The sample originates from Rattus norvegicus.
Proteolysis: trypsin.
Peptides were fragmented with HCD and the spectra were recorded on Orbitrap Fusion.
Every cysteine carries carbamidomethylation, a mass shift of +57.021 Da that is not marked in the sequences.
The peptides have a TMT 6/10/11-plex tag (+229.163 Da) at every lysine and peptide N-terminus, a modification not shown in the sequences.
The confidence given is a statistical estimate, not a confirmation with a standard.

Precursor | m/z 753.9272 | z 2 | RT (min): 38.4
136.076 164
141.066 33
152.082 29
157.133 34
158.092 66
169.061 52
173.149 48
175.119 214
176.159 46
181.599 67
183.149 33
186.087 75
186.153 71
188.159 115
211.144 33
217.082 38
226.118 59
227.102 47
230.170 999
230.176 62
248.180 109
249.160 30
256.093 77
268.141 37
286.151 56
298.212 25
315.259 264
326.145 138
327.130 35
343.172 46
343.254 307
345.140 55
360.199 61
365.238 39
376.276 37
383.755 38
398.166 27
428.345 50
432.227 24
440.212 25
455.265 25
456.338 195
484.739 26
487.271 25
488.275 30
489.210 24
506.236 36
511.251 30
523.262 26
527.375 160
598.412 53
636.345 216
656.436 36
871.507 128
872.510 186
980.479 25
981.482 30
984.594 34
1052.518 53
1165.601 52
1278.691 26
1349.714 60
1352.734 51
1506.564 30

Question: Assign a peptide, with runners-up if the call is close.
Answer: LLAAGTDLYGQR, 99%

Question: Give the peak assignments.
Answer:
230.170 cleaved tag
343.254 b1
315.259 a1
636.345 y5
175.119 y1
456.338 b2
136.076 imm(Y)
527.375 b3
871.507 b7
158.092 y1-NH3
360.199 y3
286.151 y2-NH3
345.140 int(AGTD)
598.412 b4
428.345 a2
343.172 y3-NH3
506.236 y4-NH3
984.594 b8
981.482 y9 isotope
523.262 y4
980.479 y9

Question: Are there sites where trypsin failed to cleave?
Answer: The peptide contains none.